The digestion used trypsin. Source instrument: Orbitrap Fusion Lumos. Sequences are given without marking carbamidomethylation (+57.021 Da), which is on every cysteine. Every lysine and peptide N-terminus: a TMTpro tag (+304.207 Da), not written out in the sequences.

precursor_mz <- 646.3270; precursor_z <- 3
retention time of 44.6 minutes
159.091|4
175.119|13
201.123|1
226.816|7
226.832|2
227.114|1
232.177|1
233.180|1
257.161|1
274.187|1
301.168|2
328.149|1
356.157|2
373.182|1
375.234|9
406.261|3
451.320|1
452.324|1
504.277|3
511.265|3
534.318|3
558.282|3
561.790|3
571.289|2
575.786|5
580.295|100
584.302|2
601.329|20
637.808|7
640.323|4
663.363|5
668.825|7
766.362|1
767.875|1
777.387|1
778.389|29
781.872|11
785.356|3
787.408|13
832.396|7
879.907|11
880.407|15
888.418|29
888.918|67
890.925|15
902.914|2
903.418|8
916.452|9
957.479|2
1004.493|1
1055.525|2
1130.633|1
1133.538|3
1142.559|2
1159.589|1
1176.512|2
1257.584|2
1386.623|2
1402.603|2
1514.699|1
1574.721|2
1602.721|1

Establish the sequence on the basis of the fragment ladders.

The neutral mass of the precursor (m/z 646.3270, 3+) is 1935.959 Da.

y series, reading in from the C-terminus, initial value water plus a proton (19.018):
y1 175.119: +156.101 = R
y2 274.187: +99.068 = V
y3 375.234: +101.047 = T
y4 504.277: +129.043 = E
y5 601.329: +97.052 = P
y6 787.408: +186.079 = W
y7 916.452: +129.044 = E
y9 1159.589: +243.137 = possibly R + S
Subtract the last y ion from the whole peptide (MH+): 777.38 = an unread stretch

b fragments, read from the N-terminus, starting with one proton (1.007):
b1 406.261: +405.254 = T with the terminal +304.21
b2 534.318: +128.057 = Q
b3 663.363: +129.045 = E
b4 778.389: +115.026 = D

Reading, N- to C-terminus: TQED[gap 243.137]EWPETVR (unresolved stretches are given as masses).

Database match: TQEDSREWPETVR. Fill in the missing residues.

243.137 Da is SR, whose residues add up to 243.133.
Its calculated mass is 1935.961 Da, and the precursor gives 1935.959.

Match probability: 99%
Assignments: W immonium (159.091) | y1 (175.119) | int. TV (201.123) | y2-NH3 (257.161) | y2 (274.187) | y5²⁺ (301.168) | int. PET (328.149) | int. SRE (373.182) | y3 (375.234) | b1 (406.261) | y4 (504.277) | b6²⁺ (511.265) | b2 (534.318) | y9-H2O²⁺ (571.289) | b7²⁺ (575.786) | y9²⁺ (580.295) | y5-NH3 (584.302) | y5 (601.329) | y10²⁺ (637.808) | precursor-H2O³⁺ (640.323) | b3 (663.363) | b8²⁺ (668.825) | y12²⁺ (766.362) | b4 (778.389) | b10²⁺ (781.872) | y6 (787.408) | b11²⁺ (832.396) | y7 (916.452) | b6-NH3 (1004.493) | y8-NH3 (1055.525) | b7-NH3 (1133.538) | y9-NH3 (1142.559) | y9 (1159.589) | y10-NH3 (1257.584) | y11-NH3 (1386.623)